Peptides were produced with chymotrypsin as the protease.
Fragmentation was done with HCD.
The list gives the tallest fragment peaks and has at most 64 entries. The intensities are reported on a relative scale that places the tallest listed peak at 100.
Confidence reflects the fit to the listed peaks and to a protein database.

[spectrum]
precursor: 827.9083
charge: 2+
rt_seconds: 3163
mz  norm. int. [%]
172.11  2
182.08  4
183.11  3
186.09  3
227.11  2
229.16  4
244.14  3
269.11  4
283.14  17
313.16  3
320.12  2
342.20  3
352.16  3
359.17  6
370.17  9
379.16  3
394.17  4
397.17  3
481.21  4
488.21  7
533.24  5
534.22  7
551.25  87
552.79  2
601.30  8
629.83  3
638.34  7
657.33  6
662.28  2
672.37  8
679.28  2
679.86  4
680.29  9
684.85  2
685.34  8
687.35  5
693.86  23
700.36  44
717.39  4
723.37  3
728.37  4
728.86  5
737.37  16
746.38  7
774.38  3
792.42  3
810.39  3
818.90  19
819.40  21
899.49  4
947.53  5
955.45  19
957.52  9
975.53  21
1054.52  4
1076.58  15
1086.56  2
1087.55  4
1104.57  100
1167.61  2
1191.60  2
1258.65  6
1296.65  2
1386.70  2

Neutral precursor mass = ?
Taking the proton mass 1.00728 off the m/z and then multiplying by 2 gives 1653.802 Da.

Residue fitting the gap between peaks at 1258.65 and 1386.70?
The peaks are 128.05 apart, matching glutamine (Q) with residue mass 128.06.

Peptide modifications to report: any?
No.

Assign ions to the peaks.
{"182.08": "y1+ +Y", "269.11": "y2+ +S", "397.17": "y3+ +Q", "551.25": "y5+ +PG", "680.29": "y6+ +E", "955.45": "y8+ +KF", "1054.52": "y9+ +V", "1167.61": "y10+ +L", "1296.65": "y11+ +E", "244.14": "b2+ +SR", "359.17": "b3+ +D", "488.21": "b4+ +E", "601.30": "b5+ +L", "700.36": "b6+ +V", "975.53": "b8+ +KF", "1104.57": "b9+ +E", "552.79": "b9++", "1258.65": "b11+ +PG", "629.83": "b11++", "1386.70": "b12+ +Q", "693.86": "b12++", "737.37": "b13++ +S", "379.16": "y3-H2O+", "533.24": "y5-H2O+", "534.22": "y5-NH3+", "662.28": "y6-H2O+", "227.11": "b2-NH3+", "957.52": "b8-H2O+", "1086.56": "b9-H2O+", "1087.55": "b9-NH3+", "684.85": "b12-H2O++", "685.34": "b12-NH3++", "728.37": "b13-H2O++", "728.86": "b13-NH3++", "672.37": "a6+", "947.53": "a8+", "1076.58": "a9+", "818.90": "prec-H2O++", "819.40": "prec-NH3++", "186.09": "internal-GQ", "283.14": "internal-PGQ", "342.20": "internal-ELV", "370.17": "internal-PGQS"}

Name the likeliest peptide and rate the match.
1. SRDELVKFEPGQSY (99%)

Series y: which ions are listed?
y1, y2, y3, y5, y6, y8, y9, y10 and y11.

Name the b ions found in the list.
b2, b3, b4, b5, b6, b8, b9, b11, b12 and b13.